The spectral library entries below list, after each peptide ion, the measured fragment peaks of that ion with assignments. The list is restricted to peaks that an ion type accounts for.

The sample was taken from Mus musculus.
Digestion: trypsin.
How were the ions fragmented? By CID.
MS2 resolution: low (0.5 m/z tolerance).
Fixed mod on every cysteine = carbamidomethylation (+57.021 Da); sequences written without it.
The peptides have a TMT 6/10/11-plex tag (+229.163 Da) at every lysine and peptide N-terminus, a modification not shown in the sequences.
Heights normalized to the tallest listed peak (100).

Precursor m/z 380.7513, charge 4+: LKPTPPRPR
(175.07, 5) = y1 | (272.22, 10) = y2 | (311.82, 15) = y5++ | (350.82, 50) = b2++ | (376.19, 26) = p-H2O++++
(440.87, 32) = b4-H2O++ | (449.64, 100) = b8+++ or b4++
Confidence: very strong, 99%

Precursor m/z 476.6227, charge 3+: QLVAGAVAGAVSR
(175.12, 5) = y1 | (262.18, 9) = y2 | (361.16, 9) = y3 | (362.16, 1) = y3 M+1 | (376.29, 4) = b6-H2O++
(385.34, 8) = b6++ or y9-H2O++ | (432.21, 6) = y4 | (434.90, 73) = b7++ | (461.41, 8) = b8-H2O++ | (470.35, 100) = b8++
(489.21, 50) = y5 | (490.20, 10) = y5 M+1 | (498.81, 16) = b9++ | (534.39, 18) = b10++ | (560.26, 20) = y6
(561.28, 2) = y6 M+1 | (583.84, 22) = b11++ | (627.44, 19) = b12++ | (659.20, 3) = y7
Confidence: strong, 95%
Next best: QLLAGGVAGAVSR: very weak, 5%

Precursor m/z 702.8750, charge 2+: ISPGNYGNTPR
(255.16, 5) = y2-NH3 | (272.24, 5) = y2 | (315.31, 18) = a1 | (343.24, 37) = b1 | (402.28, 4) = a2
(412.27, 3) = b2-H2O | (430.24, 40) = b2 | (487.25, 3) = y4 | (544.32, 6) = y5 | (694.02, 84) = p-H2O++
(707.27, 5) = y6 | (861.41, 8) = b6 | (918.41, 7) = b7 | (975.42, 77) = y9 | (1032.41, 9) = b8
(1033.57, 3) = b8 M+1 | (1062.47, 100) = y10 | (1133.50, 26) = b9 | (1134.56, 3) = b9 M+1
Confidence: very strong, 99%

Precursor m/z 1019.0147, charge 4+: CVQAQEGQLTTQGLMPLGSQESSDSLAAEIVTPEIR
(514.19, 44) = y4 | (515.18, 10) = y4 M+1 | (615.09, 30) = y5 | (616.22, 11) = y5 M+1 | (622.46, 9) = b9++
(714.24, 20) = y6 | (715.06, 8) = y6 M+1 | (816.20, 41) = b5 | (817.31, 7) = b5 M+1 | (872.66, 100) = b14++
(937.96, 79) = b15++ | (945.25, 3) = b6 | (1099.63, 25) = y21++ | (1165.86, 46) = y22++ | (1222.19, 5) = y23++
Confidence: very strong, 99%